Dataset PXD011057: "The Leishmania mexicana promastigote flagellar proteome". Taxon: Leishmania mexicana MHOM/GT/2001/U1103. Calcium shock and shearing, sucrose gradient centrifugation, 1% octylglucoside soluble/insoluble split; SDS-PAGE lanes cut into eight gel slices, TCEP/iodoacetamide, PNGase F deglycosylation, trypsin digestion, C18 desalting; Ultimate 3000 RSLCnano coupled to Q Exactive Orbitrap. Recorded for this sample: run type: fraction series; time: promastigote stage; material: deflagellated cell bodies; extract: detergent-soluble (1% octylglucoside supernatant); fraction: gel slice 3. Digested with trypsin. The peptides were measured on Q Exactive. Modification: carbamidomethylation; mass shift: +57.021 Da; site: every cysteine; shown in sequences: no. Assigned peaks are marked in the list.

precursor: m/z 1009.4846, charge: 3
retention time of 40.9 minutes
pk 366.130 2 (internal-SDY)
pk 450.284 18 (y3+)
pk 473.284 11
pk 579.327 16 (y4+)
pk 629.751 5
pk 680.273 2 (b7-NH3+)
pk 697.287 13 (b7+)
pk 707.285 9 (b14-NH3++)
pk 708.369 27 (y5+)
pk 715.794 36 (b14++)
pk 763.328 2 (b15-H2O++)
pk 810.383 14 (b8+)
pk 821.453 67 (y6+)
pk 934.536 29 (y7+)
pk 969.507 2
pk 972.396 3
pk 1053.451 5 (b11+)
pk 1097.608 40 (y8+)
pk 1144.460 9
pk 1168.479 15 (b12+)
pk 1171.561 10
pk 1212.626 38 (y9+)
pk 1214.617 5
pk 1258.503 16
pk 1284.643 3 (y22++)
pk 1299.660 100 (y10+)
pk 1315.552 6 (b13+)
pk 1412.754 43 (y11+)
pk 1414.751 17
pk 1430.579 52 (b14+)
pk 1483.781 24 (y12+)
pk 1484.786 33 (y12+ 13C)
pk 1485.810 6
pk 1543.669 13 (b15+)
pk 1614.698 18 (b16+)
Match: ATNGDTHLGGEDFDLALSDYILEEFRK, secure
Formula: C133H200N34O47
Calculated mass: 3025.4305 Da
Precursor mass error: +0.5 ppm
Explained intensity: 88%
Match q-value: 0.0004
Order taken from the database: A1-D5, T6-H7, G9-E11, F25-K27